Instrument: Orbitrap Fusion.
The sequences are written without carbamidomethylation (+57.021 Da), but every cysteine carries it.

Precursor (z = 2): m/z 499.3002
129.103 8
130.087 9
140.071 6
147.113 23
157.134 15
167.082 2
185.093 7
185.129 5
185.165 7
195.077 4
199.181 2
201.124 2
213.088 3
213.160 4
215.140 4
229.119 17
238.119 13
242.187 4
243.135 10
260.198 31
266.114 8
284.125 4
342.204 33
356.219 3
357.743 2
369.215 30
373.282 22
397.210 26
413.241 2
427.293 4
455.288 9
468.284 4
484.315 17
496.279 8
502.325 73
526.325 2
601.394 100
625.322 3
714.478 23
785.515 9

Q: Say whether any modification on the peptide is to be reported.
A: Yes, the peptide has a heavy SILAC label on R3.

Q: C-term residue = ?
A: Residue: lysine (K).

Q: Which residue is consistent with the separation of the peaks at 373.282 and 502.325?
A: The spacing comes out at 129.043. That corresponds to glutamate (E), residue mass 129.043.

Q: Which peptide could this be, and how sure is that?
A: TVR(+10.01)EEILK
Estimated confidence: near certain, 99%

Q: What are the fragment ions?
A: 129.103 (y1-H2O), 130.087 (y1-NH3), 147.113 (y1), 201.124 (b2), 242.187 (y2-H2O), 260.198 (y2), 356.219 (internal EIL), 373.282 (y3), 468.284 (a4), 484.315 (y4-H2O), 496.279 (b4), 502.325 (y4), 625.322 (b5)

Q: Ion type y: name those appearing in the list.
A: y1, y2, y3 and y4.